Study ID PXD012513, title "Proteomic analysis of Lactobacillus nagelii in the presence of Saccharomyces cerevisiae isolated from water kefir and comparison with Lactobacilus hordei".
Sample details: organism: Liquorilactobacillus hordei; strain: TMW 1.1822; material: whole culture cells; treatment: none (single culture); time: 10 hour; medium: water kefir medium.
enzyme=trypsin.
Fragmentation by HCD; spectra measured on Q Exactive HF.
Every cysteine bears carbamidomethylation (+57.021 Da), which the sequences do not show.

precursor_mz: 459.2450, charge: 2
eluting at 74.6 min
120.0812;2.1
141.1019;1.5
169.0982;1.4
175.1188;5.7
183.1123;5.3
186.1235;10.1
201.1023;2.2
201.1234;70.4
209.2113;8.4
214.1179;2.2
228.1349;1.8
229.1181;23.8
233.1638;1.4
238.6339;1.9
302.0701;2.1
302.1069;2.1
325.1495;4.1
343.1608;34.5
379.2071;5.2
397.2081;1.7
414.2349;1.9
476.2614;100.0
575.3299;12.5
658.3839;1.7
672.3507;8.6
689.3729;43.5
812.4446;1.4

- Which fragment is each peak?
  m/z 175.1188: y1
m/z 379.2071: y3
m/z 476.2614: y4
m/z 238.6339: y4++
m/z 575.3299: y5
m/z 689.3729: y6
m/z 229.1181: b2
m/z 343.1608: b3
m/z 672.3507: y6-NH3
m/z 325.1495: b3-H2O
m/z 201.1234: a2
m/z 186.1235: int. NV-CO
m/z 214.1179: int. NV
m/z 228.1349: int. LN
m/z 120.0812: immonium F

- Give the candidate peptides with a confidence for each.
  DLNVPGFR, probability 99%

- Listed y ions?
  y1, y3, y4, y5 and y6.

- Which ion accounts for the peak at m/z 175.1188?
  The signal at m/z 175.1188 is annotated y1: the last residue (R), charge 1+.

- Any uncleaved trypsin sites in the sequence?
  None present.